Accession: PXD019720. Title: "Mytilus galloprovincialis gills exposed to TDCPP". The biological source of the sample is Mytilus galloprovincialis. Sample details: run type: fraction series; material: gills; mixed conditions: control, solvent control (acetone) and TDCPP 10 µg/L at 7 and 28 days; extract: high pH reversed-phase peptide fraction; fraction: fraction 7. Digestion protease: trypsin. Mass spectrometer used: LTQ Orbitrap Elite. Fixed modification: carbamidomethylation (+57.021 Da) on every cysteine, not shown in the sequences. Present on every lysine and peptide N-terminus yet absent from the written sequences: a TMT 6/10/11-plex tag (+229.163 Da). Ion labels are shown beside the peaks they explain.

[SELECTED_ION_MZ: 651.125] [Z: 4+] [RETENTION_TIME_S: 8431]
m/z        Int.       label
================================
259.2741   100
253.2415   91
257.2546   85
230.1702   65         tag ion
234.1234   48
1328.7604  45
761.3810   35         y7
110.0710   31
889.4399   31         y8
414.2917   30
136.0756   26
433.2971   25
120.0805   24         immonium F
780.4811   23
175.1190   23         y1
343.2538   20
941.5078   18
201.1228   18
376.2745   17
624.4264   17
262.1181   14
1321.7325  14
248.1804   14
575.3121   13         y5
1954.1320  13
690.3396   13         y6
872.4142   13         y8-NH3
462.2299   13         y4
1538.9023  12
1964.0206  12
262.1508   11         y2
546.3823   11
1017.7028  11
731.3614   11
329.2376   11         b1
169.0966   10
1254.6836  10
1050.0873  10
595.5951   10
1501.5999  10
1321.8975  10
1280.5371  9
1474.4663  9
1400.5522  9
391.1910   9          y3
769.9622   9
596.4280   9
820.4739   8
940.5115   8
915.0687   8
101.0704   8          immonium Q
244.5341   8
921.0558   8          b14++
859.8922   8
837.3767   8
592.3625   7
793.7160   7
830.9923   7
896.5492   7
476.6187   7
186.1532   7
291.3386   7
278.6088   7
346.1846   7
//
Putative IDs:
- VAFGKPLAAQGTIQADIAESR, 0.90
Mods: only the fixed ones
Formula: C110[13C]8H195N29[15N]2O34
Calculated mass: 2600.4692 Da
Cleavages seen: 9 of 20
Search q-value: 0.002
Taxon: Mytilus galloprovincialis
Stretches of unproven order: A2-I13